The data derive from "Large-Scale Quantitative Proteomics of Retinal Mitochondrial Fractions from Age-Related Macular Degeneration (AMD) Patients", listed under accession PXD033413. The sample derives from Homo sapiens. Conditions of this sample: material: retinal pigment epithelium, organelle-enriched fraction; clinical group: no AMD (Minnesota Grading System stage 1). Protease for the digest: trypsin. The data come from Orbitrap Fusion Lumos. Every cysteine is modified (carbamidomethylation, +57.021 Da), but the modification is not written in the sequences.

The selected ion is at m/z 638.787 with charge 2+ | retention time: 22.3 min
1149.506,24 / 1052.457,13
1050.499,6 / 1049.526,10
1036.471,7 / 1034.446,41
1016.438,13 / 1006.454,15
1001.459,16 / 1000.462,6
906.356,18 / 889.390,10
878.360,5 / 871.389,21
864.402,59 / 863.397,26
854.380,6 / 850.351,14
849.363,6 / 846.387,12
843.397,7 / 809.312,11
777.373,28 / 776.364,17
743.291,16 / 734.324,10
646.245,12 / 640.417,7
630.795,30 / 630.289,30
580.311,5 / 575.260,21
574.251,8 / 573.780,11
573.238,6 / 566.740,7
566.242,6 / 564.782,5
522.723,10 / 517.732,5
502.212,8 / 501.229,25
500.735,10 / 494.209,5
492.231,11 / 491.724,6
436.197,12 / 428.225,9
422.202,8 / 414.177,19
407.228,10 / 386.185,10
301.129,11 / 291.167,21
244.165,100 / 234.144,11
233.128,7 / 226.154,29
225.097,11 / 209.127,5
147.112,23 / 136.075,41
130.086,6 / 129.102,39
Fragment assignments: {"147.11": "y1", "234.14": "y2", "291.17": "y3", "428.23": "y4", "776.36": "y8", "863.40": "y9", "1000.46": "y10", "500.74": "y10^2+", "414.18": "b3", "849.36": "b8", "129.10": "y1-H2O", "130.09": "y1-NH3", "846.39": "y9-NH3", "491.72": "y10-H2O^2+", "386.19": "a3", "136.08": "imm. Y"}
Suggested sequence: [Acetyl]-AYHSGYGAHGSK
ID confidence: confident
Formula: C56H77N17O18; Calculated mass: 1275.5632 Da; Share of listed intensity explained: 26%; Bonds covered: 7 of 11; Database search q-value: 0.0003; From protein: Protein YIF1A (YIF1A, O95070); Protein positions: 2-13; Organism: Homo sapiens; Measured neutral mass: 1275.559 Da; Order not shown by the fragments: A1-Y2, G5-A8